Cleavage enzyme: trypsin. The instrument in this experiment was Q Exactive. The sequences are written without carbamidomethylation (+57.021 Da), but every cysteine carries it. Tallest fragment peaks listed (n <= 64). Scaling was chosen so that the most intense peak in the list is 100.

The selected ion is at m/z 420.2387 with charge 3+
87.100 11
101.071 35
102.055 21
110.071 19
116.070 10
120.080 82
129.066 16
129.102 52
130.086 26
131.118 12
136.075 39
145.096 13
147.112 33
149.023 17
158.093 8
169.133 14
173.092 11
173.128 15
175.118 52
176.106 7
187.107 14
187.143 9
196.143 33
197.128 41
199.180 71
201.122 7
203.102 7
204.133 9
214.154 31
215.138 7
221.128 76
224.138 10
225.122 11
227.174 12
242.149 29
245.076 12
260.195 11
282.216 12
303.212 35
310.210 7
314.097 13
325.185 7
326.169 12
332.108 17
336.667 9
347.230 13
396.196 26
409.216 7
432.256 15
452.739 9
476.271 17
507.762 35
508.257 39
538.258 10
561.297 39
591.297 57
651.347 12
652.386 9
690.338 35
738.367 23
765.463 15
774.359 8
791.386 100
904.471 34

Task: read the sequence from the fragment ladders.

Precursor record: m/z 420.2387 | charge 3+ | neutral mass 1257.694 Da.

Stepping through the y ions from the C-terminus, beginning from water plus a proton (19.018):
y1 175.118: +156.100 = R
y2 303.212: +128.094 = K
y3 432.256: +129.044 = E
y4 561.297: +129.041 = E
y5 690.338: +129.041 = E
y6 791.386: +101.048 = T
y7 904.471: +113.085 = L/I
Going from the last y ion to the whole peptide (MH+): 354.23 = a gap that this step does not resolve

These steps get as far as [gap 354.23]LTEEEKR, leaving the gaps open. Each L may be isoleucine.

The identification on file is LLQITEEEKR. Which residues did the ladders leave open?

LLQ weighs 354.227, for the gap of 354.23.
The peptide's calculated mass is 1257.693 Da.

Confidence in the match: 0.99
Marked peaks:
mz,ion
101.071,immonium Q
102.055,immonium E
158.093,y(1)-NH3
175.118,y(1)
199.180,a(2)
227.174,b(2)
303.212,y(2)
336.667,y(5)-H2O^2
396.196,y(6)^2
432.256,y(3)
452.739,y(7)^2
507.762,y(8)-H2O^2
508.257,y(8)-NH3^2
561.297,y(4)
690.338,y(5)
774.359,y(6)-NH3
791.386,y(6)
904.471,y(7)